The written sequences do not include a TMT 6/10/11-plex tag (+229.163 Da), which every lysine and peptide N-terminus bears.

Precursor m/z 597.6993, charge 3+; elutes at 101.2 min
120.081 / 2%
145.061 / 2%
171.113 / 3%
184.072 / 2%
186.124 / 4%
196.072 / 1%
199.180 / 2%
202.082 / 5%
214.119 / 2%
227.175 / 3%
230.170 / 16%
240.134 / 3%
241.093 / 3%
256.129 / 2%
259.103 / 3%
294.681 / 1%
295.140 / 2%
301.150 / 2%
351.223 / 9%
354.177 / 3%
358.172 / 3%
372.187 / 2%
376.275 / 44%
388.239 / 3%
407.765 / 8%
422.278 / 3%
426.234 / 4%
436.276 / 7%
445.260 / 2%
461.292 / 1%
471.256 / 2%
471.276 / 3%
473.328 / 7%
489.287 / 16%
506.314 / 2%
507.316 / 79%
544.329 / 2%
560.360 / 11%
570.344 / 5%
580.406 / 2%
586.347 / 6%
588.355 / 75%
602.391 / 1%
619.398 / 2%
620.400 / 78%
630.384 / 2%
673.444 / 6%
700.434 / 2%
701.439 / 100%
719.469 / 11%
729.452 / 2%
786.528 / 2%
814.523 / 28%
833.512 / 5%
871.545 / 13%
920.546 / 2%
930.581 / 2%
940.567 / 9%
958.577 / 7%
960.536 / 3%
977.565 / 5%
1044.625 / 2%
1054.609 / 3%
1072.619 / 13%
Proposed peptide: GTTVLLGSNVLMK
Confidence: 0.99
Chemical formula: C74[13C]8H145N17[15N]2O22S
Mass error: +1.1 ppm
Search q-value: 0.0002
Ion assignments: 701.439 is b5, 507.316 is y2, 620.400 is y3, 588.355 is b4, 376.275 is y1, 814.523 is b6, 230.170 is tag ion, 489.287 is b3, 871.545 is b7, 1072.619 is b9, 719.469 is y4, 560.360 is a4, 940.567 is b8-H2O, 958.577 is b8, 673.444 is a5, 202.082 is SN internal, 977.565 is y7, 570.344 is b4-H2O, 833.512 is y5, 186.124 is NV-CO internal, 358.172 is GSNV internal, 259.103 is GSN internal, 171.113 is LG internal, 960.536 is y7-NH3, 1054.609 is b9-H2O, 241.093 is GSN-H2O internal, 227.175 is LL internal, 388.239 is b2, 471.276 is b3-H2O, 1044.625 is a9, 920.546 is y6, 199.180 is LL-CO internal, 786.528 is a6, 372.187 is LGSN internal, 930.581 is a8, 301.150 is SNV internal, 184.072 is SN-H2O internal, 214.119 is NV internal, 145.061 is GS internal, 461.292 is a3, 602.391 is y3-H2O

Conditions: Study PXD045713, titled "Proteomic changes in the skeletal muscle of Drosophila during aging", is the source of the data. The analysed material came from Drosophila melanogaster. Protein digestion was performed with trypsin. The instrument was Orbitrap Fusion, and the fragmentation method was HCD.